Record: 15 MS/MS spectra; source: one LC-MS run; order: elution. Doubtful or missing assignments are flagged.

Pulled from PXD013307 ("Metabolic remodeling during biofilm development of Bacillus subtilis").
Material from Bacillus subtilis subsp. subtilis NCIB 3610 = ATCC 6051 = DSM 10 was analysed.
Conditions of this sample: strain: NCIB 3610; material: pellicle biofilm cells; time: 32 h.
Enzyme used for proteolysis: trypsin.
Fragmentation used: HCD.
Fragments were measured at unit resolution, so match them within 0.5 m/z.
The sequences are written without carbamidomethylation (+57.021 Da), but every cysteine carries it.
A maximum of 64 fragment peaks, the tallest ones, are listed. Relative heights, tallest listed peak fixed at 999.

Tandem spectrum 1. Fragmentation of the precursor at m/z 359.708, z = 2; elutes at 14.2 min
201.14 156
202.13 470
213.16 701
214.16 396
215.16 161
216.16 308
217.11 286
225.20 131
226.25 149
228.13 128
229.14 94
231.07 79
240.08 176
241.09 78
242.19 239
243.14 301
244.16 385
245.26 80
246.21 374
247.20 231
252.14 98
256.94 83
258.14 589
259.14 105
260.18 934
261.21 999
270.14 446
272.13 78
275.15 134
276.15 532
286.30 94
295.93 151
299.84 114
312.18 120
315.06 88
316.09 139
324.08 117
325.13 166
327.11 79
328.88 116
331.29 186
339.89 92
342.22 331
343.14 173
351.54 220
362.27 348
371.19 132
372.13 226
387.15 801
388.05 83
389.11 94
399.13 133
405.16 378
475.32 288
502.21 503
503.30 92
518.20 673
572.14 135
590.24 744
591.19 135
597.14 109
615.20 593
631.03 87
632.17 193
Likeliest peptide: no peptide assigned
Measured neutral mass: 717.401 Da

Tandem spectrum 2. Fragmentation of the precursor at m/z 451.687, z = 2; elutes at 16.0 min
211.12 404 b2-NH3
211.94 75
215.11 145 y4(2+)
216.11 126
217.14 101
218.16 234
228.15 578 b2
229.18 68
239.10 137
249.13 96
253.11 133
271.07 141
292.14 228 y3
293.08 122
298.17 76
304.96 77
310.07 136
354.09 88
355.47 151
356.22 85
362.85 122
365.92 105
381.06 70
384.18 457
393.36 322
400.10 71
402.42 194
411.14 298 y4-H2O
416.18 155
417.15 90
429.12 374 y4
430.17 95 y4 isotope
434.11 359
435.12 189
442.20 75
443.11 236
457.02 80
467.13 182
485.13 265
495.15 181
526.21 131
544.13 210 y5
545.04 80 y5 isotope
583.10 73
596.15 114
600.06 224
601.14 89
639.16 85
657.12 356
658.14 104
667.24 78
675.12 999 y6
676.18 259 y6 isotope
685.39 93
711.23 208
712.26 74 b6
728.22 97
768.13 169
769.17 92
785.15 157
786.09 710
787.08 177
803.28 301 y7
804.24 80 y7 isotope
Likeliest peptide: VQMDHTDG
Assignment confidence: probable
PTMs: none
Theoretical neutral mass: 901.3600 Da
Bond coverage: 6 of 7
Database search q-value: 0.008
Organism: Bacillus subtilis
Measured neutral mass: 901.359 Da

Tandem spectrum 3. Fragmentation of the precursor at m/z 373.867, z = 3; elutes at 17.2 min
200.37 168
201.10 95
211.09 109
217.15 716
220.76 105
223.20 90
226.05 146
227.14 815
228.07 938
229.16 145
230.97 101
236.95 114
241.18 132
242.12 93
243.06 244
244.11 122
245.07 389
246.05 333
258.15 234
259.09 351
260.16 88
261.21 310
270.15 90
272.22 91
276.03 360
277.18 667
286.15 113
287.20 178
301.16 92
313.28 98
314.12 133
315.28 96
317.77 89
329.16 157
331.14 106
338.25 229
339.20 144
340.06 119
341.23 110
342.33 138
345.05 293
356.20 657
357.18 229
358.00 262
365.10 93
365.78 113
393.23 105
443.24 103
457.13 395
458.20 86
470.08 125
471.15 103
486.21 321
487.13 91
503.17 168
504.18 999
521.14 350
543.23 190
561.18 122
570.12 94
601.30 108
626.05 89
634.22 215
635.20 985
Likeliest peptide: unassigned
Measured neutral mass: 1118.579 Da

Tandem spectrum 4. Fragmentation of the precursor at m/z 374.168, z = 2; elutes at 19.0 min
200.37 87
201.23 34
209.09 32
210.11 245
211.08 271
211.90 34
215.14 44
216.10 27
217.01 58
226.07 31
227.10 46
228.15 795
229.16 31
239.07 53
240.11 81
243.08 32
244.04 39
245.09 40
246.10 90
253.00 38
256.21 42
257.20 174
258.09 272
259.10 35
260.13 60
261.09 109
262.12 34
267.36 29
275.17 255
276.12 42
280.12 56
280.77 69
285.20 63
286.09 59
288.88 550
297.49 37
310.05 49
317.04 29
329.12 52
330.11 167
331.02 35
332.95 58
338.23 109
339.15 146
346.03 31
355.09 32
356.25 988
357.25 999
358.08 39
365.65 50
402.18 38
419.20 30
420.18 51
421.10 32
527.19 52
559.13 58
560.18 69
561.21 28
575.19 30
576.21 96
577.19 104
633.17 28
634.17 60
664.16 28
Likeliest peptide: none found
Measured neutral mass: 746.321 Da

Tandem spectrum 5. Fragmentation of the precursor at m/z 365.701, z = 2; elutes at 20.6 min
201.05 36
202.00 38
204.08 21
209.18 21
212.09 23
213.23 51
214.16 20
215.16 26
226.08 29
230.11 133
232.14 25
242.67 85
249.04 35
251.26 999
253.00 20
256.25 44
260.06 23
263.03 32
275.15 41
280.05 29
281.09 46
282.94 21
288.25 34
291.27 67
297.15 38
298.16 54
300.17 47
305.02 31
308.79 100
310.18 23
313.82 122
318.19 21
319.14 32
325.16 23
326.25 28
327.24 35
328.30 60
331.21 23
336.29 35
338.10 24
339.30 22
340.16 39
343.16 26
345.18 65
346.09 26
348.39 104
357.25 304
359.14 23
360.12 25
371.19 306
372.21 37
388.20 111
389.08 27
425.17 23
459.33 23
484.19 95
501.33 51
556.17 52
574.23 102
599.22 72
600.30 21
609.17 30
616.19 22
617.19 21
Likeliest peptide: unknown
Measured neutral mass: 729.387 Da

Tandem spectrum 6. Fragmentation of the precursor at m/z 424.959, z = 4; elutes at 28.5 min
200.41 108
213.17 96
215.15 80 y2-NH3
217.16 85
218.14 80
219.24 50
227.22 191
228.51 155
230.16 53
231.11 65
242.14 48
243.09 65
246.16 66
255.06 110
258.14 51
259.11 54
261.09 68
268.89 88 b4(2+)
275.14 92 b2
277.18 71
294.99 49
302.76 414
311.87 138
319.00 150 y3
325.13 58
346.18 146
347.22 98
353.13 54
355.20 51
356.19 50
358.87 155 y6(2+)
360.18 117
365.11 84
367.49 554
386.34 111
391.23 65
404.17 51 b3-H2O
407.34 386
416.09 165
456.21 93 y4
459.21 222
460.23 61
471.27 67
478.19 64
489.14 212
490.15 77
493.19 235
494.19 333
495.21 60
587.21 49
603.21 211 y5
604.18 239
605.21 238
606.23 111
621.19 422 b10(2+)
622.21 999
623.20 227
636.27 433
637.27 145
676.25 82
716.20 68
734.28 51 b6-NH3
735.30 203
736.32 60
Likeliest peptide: HHFNQSVMLFHSGR
Assignment confidence: likely
Measured neutral mass: 1695.807 Da

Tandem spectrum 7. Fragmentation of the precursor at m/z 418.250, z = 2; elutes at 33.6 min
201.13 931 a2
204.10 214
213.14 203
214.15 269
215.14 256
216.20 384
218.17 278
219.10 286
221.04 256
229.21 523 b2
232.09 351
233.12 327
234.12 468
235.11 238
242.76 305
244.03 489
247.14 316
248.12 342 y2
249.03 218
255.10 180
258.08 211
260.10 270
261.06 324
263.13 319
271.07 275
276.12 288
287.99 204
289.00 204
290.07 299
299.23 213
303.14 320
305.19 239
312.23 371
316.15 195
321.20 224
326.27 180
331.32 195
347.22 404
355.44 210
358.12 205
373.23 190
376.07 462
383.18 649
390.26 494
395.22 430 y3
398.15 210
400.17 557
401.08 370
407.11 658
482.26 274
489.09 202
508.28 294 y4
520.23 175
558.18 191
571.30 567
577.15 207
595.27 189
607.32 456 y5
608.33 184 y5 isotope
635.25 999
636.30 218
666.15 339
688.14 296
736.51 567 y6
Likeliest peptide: VEVIFTK
Assignment confidence: probable
PTMs: none
Theoretical neutral mass: 834.4851 Da
Bond coverage: 5 of 6
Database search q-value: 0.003
Organism: Bacillus subtilis
Measured neutral mass: 834.485 Da

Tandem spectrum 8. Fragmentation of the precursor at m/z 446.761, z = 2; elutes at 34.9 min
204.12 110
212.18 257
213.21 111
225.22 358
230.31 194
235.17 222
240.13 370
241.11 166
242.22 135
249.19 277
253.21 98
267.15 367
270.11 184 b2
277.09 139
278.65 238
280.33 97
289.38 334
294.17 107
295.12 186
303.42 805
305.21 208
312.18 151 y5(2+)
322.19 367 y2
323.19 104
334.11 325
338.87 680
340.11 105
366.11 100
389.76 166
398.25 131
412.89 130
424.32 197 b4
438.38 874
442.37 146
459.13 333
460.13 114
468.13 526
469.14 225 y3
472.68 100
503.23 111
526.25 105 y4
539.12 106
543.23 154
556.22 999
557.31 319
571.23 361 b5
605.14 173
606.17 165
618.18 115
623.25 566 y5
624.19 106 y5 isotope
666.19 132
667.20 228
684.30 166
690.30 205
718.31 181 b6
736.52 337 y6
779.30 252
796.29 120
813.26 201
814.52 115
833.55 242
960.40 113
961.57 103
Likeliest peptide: RLPGFFR
Assignment confidence: probable
PTMs: none
Theoretical neutral mass: 891.5079 Da
Bond coverage: 6 of 6
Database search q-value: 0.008
Organism: Bacillus subtilis
Measured neutral mass: 891.507 Da

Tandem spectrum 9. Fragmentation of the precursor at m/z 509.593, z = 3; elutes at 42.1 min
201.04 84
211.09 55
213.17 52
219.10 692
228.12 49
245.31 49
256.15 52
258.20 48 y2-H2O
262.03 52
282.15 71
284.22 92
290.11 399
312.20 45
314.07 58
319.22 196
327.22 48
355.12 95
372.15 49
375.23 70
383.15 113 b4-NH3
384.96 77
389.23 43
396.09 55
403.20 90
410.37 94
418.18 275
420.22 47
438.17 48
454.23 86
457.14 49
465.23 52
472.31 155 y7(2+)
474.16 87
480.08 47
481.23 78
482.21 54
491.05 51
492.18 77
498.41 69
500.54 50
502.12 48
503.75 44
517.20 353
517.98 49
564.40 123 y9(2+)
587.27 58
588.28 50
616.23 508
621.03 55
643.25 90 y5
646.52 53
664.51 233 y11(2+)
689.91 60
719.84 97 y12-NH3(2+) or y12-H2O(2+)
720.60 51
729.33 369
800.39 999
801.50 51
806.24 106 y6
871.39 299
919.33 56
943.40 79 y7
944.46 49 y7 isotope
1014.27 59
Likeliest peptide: AQSLLAHYFGYEK
Assignment confidence: likely
Measured neutral mass: 1525.757 Da

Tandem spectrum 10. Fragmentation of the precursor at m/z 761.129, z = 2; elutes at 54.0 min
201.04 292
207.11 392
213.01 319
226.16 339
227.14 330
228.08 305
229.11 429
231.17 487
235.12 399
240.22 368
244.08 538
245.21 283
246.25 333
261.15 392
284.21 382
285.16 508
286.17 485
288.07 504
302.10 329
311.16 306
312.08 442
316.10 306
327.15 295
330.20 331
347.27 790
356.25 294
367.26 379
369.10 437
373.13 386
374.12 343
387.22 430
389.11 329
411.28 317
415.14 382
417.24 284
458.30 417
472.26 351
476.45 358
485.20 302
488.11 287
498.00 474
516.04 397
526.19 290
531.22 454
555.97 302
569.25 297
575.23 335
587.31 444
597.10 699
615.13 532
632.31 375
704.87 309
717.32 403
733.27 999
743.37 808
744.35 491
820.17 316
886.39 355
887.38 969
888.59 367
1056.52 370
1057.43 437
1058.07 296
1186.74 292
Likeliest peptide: no confident match
Measured neutral mass: 1520.243 Da

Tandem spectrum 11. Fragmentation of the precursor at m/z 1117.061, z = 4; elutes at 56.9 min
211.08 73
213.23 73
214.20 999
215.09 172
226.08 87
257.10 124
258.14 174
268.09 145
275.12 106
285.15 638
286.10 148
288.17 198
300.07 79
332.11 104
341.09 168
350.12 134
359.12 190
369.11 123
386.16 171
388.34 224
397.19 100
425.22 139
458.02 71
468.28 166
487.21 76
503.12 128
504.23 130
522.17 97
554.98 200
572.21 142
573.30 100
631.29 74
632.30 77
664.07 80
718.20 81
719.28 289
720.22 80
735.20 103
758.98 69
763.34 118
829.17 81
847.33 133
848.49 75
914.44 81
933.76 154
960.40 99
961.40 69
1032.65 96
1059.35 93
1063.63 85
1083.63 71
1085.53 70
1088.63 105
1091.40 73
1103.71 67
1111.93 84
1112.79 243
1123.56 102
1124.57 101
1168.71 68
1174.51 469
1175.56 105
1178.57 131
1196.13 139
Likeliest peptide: unassigned
Measured neutral mass: 4464.215 Da

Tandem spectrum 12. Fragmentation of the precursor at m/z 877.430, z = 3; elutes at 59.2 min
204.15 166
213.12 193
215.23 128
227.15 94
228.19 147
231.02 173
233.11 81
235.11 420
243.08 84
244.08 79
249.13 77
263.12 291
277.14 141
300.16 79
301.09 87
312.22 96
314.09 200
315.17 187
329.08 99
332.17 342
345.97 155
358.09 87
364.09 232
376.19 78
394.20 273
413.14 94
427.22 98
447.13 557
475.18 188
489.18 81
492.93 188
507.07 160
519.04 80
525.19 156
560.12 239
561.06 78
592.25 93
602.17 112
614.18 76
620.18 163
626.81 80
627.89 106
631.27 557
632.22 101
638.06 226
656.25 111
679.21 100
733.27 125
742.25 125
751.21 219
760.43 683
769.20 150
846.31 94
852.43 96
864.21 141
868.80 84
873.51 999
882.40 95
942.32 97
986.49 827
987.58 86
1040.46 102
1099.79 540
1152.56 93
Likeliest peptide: no peptide assigned
Measured neutral mass: 2629.268 Da

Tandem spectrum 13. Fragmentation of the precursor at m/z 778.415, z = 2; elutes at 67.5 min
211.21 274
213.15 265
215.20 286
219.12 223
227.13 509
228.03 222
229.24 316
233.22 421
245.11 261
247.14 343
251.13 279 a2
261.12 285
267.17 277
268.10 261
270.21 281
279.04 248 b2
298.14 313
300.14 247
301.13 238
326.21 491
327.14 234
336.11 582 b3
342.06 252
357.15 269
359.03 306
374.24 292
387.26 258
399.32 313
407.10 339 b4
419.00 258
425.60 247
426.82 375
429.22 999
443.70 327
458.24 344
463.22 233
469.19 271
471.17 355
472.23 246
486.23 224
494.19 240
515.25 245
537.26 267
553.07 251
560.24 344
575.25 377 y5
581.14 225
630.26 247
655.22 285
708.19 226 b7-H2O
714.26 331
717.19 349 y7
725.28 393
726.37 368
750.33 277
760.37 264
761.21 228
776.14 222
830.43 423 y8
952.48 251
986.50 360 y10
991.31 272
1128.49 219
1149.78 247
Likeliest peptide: YDGAYGVLAAMLALK
Assignment confidence: unlikely
Lower-ranked matches: YDGAYGVLAAMLAIK - unlikely
Measured neutral mass: 1554.815 Da

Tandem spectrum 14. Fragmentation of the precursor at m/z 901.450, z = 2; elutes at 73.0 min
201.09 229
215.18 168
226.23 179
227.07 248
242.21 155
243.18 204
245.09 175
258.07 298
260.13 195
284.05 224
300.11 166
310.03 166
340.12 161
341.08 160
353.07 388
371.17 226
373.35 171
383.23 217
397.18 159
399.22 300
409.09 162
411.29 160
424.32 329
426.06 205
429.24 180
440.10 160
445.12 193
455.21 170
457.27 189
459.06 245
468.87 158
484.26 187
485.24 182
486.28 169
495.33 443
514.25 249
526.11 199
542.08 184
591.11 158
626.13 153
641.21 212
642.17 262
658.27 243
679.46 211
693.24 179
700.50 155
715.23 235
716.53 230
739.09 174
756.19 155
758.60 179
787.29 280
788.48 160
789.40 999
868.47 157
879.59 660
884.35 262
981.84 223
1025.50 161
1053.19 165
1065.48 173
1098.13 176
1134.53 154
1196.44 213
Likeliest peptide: none found
Measured neutral mass: 1800.885 Da

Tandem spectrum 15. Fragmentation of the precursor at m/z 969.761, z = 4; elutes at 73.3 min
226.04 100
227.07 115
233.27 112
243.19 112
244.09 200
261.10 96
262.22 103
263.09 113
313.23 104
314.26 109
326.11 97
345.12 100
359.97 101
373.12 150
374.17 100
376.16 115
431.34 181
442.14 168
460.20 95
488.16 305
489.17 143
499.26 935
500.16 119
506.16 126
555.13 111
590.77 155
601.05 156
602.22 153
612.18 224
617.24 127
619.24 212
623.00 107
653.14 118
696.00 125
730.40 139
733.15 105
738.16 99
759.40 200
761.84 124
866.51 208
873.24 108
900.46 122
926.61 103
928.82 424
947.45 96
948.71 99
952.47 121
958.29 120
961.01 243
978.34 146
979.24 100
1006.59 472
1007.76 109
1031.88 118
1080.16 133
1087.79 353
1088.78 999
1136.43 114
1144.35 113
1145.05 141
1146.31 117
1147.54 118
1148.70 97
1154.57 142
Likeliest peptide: no peptide assigned
Measured neutral mass: 3875.015 Da